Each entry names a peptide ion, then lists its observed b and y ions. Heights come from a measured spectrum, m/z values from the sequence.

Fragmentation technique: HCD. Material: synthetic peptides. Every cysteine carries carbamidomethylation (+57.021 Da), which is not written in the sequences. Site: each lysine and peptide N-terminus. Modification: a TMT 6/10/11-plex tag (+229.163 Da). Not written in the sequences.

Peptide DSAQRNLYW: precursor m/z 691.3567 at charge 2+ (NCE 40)
205.0972: 54 "y1"
345.1971: 91 "b1"
368.1605: 37 "y2"
394.2166: 93 "b5^2"
432.2292: 51 "b2"
451.2381: 85 "b6^2"
503.2663: 100 "b3"
507.7801: 38 "b7^2"
589.3118: 32 "b8^2"
631.3249: 62 "b4"
751.3886: 6 "y5"
787.4260: 3 "b5"
879.4471: 4 "y6"
901.4689: 4 "b6"
950.4843: 9 "y7"
1014.5530: 3 "b7"
1037.5164: 64 "y8"

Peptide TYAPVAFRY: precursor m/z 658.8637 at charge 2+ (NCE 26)
182.0812: 3 "y1"
331.2179: 30 "b1"
338.1823: 3 "y2"
485.2507: 3 "y3"
494.2812: 19 "b2"
565.3184: 47 "b3"
568.3267: 100 "b8^2"
662.3711: 2 "b4"
752.4090: 28 "y6"
761.4395: 26 "b5"
823.4461: 15 "y7"
832.4766: 27 "b6"
979.5450: 9 "b7"
986.5094: 25 "y8"

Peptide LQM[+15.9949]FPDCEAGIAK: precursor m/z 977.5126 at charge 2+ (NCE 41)
343.2543: 86 "b1"
376.2757: 53 "y1"
447.3128: 57 "y2"
471.3128: 100 "b2"
560.3969: 10 "y3"
617.4184: 25 "y4"
618.3483: 9 "b3"
688.4555: 18 "y5"
765.4167: 3 "b4"
817.4981: 5 "y6"
1092.5557: 2 "y8"
1189.6084: 10 "y9"
1336.6769: 2 "y10"